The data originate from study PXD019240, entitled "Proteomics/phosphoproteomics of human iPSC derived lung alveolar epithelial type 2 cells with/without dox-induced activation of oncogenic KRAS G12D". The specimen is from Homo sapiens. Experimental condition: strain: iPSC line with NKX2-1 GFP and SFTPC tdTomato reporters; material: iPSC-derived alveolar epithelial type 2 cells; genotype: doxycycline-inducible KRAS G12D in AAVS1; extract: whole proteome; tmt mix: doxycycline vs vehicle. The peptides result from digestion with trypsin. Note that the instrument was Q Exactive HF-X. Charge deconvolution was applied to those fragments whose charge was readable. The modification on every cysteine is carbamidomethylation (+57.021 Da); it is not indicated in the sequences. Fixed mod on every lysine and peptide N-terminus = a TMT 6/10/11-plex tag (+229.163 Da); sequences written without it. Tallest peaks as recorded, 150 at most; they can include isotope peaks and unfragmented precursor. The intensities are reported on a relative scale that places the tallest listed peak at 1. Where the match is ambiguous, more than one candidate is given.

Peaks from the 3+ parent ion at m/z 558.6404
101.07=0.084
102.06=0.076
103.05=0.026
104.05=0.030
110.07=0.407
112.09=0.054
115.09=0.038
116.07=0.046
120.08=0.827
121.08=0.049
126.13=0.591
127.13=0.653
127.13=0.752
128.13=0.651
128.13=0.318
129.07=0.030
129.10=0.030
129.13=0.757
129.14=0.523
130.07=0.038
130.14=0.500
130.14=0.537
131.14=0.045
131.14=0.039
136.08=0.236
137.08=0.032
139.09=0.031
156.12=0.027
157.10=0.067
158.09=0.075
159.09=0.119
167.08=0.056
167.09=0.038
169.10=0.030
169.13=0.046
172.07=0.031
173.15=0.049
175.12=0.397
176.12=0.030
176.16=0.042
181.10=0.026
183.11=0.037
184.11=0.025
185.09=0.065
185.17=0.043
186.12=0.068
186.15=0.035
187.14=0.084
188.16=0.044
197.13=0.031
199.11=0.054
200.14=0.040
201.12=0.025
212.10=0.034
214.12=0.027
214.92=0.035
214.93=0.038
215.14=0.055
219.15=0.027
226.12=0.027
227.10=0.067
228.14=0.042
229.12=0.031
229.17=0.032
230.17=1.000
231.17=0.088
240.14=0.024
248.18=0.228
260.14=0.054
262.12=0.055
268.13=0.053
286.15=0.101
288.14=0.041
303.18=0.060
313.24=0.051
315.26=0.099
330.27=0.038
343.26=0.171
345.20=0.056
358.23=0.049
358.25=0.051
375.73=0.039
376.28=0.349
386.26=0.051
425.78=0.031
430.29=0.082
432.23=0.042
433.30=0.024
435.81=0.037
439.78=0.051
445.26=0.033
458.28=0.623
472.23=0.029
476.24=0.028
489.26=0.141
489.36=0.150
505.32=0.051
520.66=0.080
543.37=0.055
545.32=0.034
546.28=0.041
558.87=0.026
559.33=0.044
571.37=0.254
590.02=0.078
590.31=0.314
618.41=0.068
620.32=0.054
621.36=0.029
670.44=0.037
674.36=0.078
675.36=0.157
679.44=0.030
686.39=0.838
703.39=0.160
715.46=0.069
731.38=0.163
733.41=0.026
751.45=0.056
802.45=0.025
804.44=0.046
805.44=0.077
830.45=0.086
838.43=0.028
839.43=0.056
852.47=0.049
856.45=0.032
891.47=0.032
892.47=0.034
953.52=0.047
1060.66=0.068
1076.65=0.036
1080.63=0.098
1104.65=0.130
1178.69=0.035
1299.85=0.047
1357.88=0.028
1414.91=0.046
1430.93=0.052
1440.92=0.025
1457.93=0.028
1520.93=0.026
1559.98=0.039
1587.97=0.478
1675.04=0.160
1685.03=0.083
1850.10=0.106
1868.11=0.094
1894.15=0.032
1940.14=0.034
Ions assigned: 175.12 -> y1, 303.18 -> y2, 489.26 -> y3, 590.31 -> y4, 703.39 -> y5, 804.44 -> y6, 891.47 -> y7, 343.26 -> b1, 458.28 -> b2, 571.37 -> b3, 686.39 -> b4, 158.09 -> y1-NH3, 286.15 -> y2-NH3, 472.23 -> y3-NH3, 852.47 -> b6-H2O, 953.52 -> b7-H2O, 315.26 -> a1, 430.29 -> a2, 543.37 -> a3, 101.07 -> imm Q, 112.09 -> imm R-NH3, 159.09 -> imm W, 230.17 -> cleaved tag, 126.13 -> reporter ion, 127.13 -> reporter ion, 127.13 -> reporter ion, 128.13 -> reporter ion, 128.13 -> reporter ion, 129.13 -> reporter ion, 129.14 -> reporter ion, 130.14 -> reporter ion, 130.14 -> reporter ion, 131.14 -> reporter ion, 131.14 -> reporter ion, 176.12 -> y1 iso1, 231.17 -> cleaved tag iso1, 892.47 -> y7 iso1
Rank 1: LDIDPSTITWQR - 99%
Mods: only the fixed ones
Formula: C72[13C]4H121N18[15N]O23
Backbone bonds with an ion: 11 of 11
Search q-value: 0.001
Protein match: Monofunctional C1-tetrahydrofolate synthase, mitochondrial (MTHFD1L, Q6UB35)
Order taken from the database: none